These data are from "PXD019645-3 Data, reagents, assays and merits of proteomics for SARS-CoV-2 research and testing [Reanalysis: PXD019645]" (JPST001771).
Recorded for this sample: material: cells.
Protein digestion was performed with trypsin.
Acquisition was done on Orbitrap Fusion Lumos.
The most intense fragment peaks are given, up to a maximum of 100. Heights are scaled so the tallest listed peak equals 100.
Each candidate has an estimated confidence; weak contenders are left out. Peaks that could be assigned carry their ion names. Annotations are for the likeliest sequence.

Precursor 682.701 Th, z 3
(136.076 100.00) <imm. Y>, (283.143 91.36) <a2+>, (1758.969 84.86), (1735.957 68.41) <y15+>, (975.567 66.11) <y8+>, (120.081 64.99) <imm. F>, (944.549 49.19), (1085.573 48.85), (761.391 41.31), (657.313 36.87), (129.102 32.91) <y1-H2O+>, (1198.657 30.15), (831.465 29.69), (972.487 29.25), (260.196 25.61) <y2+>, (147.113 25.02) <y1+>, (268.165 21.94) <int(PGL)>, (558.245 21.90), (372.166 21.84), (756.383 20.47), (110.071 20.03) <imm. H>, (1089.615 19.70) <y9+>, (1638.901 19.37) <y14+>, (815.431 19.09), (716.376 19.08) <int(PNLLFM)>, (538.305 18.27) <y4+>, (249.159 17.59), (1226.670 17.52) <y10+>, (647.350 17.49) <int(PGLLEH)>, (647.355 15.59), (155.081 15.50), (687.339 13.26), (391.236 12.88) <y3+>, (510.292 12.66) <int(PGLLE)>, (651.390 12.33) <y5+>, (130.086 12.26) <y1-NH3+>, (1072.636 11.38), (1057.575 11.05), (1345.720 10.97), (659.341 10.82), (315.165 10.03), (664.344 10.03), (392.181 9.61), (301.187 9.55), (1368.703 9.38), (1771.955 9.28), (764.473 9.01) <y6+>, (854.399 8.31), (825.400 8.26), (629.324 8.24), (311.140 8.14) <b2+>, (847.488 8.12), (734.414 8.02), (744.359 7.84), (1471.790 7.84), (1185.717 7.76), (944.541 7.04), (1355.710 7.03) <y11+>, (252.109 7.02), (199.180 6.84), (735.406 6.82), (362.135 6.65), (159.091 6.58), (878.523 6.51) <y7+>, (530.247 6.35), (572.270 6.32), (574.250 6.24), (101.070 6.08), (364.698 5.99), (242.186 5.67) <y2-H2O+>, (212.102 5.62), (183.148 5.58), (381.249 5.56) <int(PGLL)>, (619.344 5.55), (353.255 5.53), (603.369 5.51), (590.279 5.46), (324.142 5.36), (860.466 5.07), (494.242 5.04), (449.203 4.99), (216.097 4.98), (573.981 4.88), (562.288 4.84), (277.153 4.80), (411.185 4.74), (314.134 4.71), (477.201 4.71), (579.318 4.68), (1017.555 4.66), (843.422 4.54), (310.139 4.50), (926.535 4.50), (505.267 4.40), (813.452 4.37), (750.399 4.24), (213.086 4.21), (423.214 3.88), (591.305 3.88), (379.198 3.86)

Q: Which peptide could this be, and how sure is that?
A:
#1 FYPGLLEHNPNLLFMLK 0.99

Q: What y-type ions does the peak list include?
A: y1, y2, y3, y4, y5, y6, y7, y8, y9, y10, y11, y14 and y15.

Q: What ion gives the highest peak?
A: The ion imm. Y gives the peak at m/z 136.076; it corresponds to the immonium ion of tyrosine.

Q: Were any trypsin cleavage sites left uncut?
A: The peptide contains none.

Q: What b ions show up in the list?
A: b2.